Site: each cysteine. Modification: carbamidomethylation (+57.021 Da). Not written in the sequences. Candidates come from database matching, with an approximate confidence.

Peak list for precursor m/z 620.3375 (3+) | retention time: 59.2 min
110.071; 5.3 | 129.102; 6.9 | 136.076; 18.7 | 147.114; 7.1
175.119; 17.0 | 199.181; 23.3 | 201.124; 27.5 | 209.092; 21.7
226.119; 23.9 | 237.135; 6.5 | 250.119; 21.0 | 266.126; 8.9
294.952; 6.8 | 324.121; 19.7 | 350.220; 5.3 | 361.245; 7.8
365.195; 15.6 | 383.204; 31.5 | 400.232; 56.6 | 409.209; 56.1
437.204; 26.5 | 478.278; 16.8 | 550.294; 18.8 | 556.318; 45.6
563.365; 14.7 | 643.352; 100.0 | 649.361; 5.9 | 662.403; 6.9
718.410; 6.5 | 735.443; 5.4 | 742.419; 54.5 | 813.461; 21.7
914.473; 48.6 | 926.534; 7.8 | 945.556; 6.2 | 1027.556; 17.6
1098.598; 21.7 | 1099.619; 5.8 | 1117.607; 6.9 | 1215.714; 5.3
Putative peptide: EPDILVHQLAVSGVPQR isolated at M+1, probability 80% / EPDILVHQ(deam)LAVSGVPQR, probability 5%
The 1 Da shift has two readings: isotope or deamidation.
Protein match: Transketolase-like protein 2 (TKTL2, Q9H0I9)
Protein positions: 583-599
Taxon: Homo sapiens
Precursor neutral mass: 1857.991 Da (M+1 peak)
Peak identities (best match): 175.119 -> y1+ +R; 400.232 -> y3+ +PQ; 556.318 -> y5+ +GV; 643.352 -> y6+ +S; 742.419 -> y7+ +V; 813.461 -> y8+ +A; 926.534 -> y9+ +L; 383.204 -> y3-NH3+; 209.092 -> b2-H2O+; 324.121 -> b3-H2O+; 437.204 -> b4-H2O+; 550.294 -> b5-H2O+; 649.361 -> b6-H2O+; 914.473 -> b8-H2O+; 1027.556 -> b9-H2O+; 1098.598 -> b10-H2O+; 226.119 -> internal PQ; 237.135 -> internal VH; 266.126 -> internal HQ; 350.220 -> internal LVH; 365.195 -> internal VHQ; 478.278 -> internal LVHQ; 110.071 -> immonium H

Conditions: The sample under study is from Homo sapiens. Protease: trypsin. Fragmentation used: HCD.